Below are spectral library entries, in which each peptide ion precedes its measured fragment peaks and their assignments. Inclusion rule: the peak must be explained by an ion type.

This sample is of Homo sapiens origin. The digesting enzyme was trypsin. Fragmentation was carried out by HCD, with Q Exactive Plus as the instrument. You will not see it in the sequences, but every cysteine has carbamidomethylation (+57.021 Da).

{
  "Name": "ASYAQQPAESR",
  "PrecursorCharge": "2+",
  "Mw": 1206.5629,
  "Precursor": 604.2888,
  "masses": [1049.500, 886.437, 869.413, 815.399, 798.375, 797.390, 687.341, 670.317, 669.330, 649.290, 631.282, 559.283, 542.255, 541.270, 521.235, 504.211, 503.222, 491.225, 462.229, 450.197, 399.198, 393.177, 391.196, 385.173, 375.165, 365.181, 363.166, 335.170, 328.161, 322.139, 304.129, 298.141, 288.120, 280.146, 262.151, 257.124, 251.102, 245.123, 235.107, 223.107, 207.113, 200.103, 175.119, 172.108, 169.096, 159.076, 158.092, 141.066, 136.076, 131.081, 112.087, 102.055, 101.071],
  "heights": [66, 357, 40, 372, 151, 47, 320, 159, 84, 17, 17, 999, 56, 29, 40, 16, 22, 16, 41, 20, 55, 103, 35, 13, 20, 32, 49, 15, 37, 180, 329, 25, 13, 40, 242, 60, 53, 15, 74, 56, 67, 148, 112, 13, 19, 55, 30, 13, 797, 52, 20, 21, 87],
  "annotation": ["y(9)", "y(8)", "y(8)-NH3", "y(7)", "y(7)-NH3", "y(7)-H2O", "y(6)", "y(6)-NH3", "y(6)-H2O", "b(6)", "b(6)-H2O", "y(5)", "y(5)-NH3", "y(5)-H2O", "b(5)", "b(5)-NH3", "b(5)-H2O", "int. YAQQ", "y(4)", "int. SYAQ", "y(7)-H2O²⁺", "b(4)", "y(3)", "int. PAES", "b(4)-H2O", "a(4)", "int. YAQ", "y(6)-H2O²⁺", "int. AQQ", "b(3)", "b(3)-H2O", "int. PAE", "int. AES", "y(5)²⁺", "y(2)", "int. QQ", "int. SY", "y(2)-NH3", "int. YA", "int. SY-CO", "int. YA-CO", "int. AQ", "y(1)", "int. AQ-CO", "int. PA", "b(2)", "y(1)-NH3", "b(2)-H2O", "immonium Y", "a(2)", "immonium R-NH3", "immonium E", "immonium Q"]
}
Estimated confidence: 99%

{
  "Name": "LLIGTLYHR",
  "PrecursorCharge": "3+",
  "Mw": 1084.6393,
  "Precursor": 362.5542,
  "masses": [859.482, 746.393, 729.374, 728.383, 689.373, 588.325, 571.295, 475.241, 458.214, 430.244, 421.238, 373.701, 364.695, 345.190, 336.186, 312.177, 301.129, 295.148, 294.667, 272.159, 254.149, 227.175, 215.139, 199.180, 197.128, 187.144, 175.119, 171.113, 159.076, 158.092, 157.108, 156.592, 143.118, 136.076, 131.082, 112.087, 110.071],
  "heights": [53, 999, 92, 144, 184, 330, 25, 568, 64, 27, 25, 107, 142, 58, 58, 221, 60, 85, 48, 94, 140, 180, 20, 945, 25, 142, 389, 144, 59, 35, 23, 16, 106, 169, 46, 33, 158],
  "annotation": ["y(7)", "y(6)", "y(6)-NH3", "y(6)-H2O", "y(5)", "y(4)", "y(4)-NH3", "y(3)", "y(3)-NH3", "y(7)²⁺", "y(7)-H2O²⁺", "y(6)²⁺", "y(6)-H2O²⁺", "y(5)²⁺", "y(5)-H2O²⁺", "y(2)", "int. YH", "y(2)-NH3", "y(4)²⁺", "int. IGT", "int. IGT-H2O", "b(2)", "int. TL", "a(2)", "int. TL-H2O", "int. TL-CO", "y(1)", "int. IG", "int. GT", "y(1)-NH3", "y(1)-H2O", "y(2)²⁺", "int. IG-CO", "immonium Y", "int. GT-CO", "immonium R-NH3", "immonium H"]
}
Estimated confidence: 99%